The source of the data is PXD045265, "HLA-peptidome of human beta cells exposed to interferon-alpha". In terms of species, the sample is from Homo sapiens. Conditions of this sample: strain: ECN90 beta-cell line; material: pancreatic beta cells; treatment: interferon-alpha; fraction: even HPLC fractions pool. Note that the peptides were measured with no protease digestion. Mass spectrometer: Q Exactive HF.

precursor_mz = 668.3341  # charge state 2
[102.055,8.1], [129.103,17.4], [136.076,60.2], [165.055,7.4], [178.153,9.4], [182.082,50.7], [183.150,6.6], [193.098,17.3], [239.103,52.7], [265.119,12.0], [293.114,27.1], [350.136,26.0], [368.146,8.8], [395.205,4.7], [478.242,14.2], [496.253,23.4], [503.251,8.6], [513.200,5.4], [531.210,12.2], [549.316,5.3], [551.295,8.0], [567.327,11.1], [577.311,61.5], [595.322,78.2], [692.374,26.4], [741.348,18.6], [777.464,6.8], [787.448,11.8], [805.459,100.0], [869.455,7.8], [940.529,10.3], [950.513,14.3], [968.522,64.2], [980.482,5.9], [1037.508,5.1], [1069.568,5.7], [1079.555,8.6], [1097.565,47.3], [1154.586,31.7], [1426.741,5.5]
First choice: GVTHTVPIYEGY (prob. 0.99)
Chemical formula: C62H90N14O19 | Bond coverage: 8 of 11 | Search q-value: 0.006 | Neutral mass: 1334.654 Da | Residues the ladder does not order: G1-H4
Ion assignments:
[102.055,8.1] imm. E, [129.103,17.4] a2, [136.076,60.2] imm. Y, [165.055,7.4] unassigned, [178.153,9.4] unassigned, [182.082,50.7] y1, [183.150,6.6] unassigned, [193.098,17.3] unassigned, [239.103,52.7] y2, [265.119,12.0] internal-YE-CO, [293.114,27.1] internal-YE, [350.136,26.0] y3-H2O, [368.146,8.8] y3, [395.205,4.7] b4, [478.242,14.2] b5-H2O, [496.253,23.4] b5, [503.251,8.6] internal-PIYE, [513.200,5.4] y4-H2O, [531.210,12.2] y4, [549.316,5.3] unassigned, [551.295,8.0] unassigned, [567.327,11.1] a6, [577.311,61.5] b6-H2O, [595.322,78.2] b6, [692.374,26.4] b7, [741.348,18.6] y6, [777.464,6.8] a8, [787.448,11.8] b8-H2O, [805.459,100.0] b8, [869.455,7.8] unassigned, [940.529,10.3] a9, [950.513,14.3] b9-H2O, [968.522,64.2] b9, [980.482,5.9] unassigned, [1037.508,5.1] unassigned, [1069.568,5.7] a10, [1079.555,8.6] b10-H2O, [1097.565,47.3] b10, [1154.586,31.7] b11, [1426.741,5.5] unassigned